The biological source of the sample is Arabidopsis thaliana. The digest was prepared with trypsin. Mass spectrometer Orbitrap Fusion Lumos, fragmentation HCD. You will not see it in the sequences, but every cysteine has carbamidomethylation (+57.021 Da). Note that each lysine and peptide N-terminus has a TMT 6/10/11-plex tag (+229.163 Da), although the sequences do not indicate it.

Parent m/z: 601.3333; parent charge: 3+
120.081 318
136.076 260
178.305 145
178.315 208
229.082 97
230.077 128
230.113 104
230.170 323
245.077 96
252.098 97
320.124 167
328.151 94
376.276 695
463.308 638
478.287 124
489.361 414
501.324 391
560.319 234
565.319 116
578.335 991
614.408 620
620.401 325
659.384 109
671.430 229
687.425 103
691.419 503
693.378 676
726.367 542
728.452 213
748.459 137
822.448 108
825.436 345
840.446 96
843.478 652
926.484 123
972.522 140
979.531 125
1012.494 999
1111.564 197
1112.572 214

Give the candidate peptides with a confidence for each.
TFSQFGDVIDSK
Reliability: 0.99

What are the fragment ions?
120.081: Imm-F, 230.170: intact tag, 320.124: int(FGD), 376.276: y1+, 463.308: y2+, 478.287: b2+, 560.319: y3-H2O+, 565.319: b3+, 578.335: y3+, 691.419: y4+, 693.378: b4+, 840.446: b5+, 1012.494: b7+, 1111.564: b8+, 1112.572: b8+ M+1

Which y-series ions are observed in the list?
y1, y2, y3 and y4.

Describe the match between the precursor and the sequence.
Referenced to the computed m/z of 601.3294, the error is +6.5 ppm.